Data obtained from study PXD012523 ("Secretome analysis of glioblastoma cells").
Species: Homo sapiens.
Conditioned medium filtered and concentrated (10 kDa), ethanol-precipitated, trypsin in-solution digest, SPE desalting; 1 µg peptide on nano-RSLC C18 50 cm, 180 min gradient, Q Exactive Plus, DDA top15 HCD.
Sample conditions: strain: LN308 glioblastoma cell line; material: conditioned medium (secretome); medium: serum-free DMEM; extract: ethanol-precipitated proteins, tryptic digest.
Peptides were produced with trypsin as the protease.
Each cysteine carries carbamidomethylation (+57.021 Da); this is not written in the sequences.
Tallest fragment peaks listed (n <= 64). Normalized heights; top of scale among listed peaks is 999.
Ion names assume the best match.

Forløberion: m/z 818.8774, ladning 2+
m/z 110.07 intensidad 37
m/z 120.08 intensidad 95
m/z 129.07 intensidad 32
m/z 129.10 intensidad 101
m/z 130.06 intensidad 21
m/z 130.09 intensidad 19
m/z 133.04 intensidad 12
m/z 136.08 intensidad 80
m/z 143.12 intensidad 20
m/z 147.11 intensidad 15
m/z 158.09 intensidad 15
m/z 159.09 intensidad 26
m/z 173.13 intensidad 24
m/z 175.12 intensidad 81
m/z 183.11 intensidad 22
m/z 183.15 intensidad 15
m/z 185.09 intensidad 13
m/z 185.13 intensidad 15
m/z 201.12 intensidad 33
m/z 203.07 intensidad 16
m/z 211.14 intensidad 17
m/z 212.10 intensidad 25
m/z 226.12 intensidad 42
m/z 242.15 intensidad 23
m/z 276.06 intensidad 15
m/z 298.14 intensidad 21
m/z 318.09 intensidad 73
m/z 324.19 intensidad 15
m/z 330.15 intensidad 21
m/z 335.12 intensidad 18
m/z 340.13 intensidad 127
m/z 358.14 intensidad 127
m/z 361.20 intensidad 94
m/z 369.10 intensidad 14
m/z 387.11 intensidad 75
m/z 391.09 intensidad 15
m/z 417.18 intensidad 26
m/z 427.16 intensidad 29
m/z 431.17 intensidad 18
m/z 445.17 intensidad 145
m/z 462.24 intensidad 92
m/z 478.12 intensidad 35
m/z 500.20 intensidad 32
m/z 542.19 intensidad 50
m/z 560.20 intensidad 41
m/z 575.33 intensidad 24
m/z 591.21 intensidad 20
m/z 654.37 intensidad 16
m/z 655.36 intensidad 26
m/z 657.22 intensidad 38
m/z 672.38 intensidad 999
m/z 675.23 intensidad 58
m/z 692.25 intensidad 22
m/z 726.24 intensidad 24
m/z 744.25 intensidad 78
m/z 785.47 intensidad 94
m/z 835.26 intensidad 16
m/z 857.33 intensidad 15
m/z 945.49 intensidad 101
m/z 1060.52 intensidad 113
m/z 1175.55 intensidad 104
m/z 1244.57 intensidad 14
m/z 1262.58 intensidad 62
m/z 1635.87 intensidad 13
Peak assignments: 133.04 [a1], 158.09 [y1-NH3], 159.09 [Imm-W], 173.13 [internal-LS-CO], 175.12 [y1], 183.11 [internal-LS-H2O], 183.15 [internal-IP-CO], 201.12 [internal-LS], 203.07 [internal-SD], 211.14 [internal-IP], 276.06 [internal-DC], 318.09 [internal-SDD], 361.20 [y2], 391.09 [internal-DDC], 431.17 [internal-LSDD], 462.24 [y3], 478.12 [internal-SDDC], 575.33 [y4], 654.37 [y5-H2O], 655.36 [y5-NH3], 672.38 [y5], 692.25 [b6], 785.47 [y6], 945.49 [y7], 1060.52 [y8], 1175.55 [y9], 1244.57 [y10-H2O], 1262.58 [y10]
Potential peptides: {"CTLSDDCIPLTWR": "secure"}
Elemental formula: C69H109N19O23S2
Calculated monoisotopic mass: 1635.7385 Da
Precursor error: +1.1 ppm
Matched intensity: 59%
Bonds covered: 10 of 12
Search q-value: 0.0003
Observed mass: 1635.740 Da
Order not shown by the fragments: C1-L3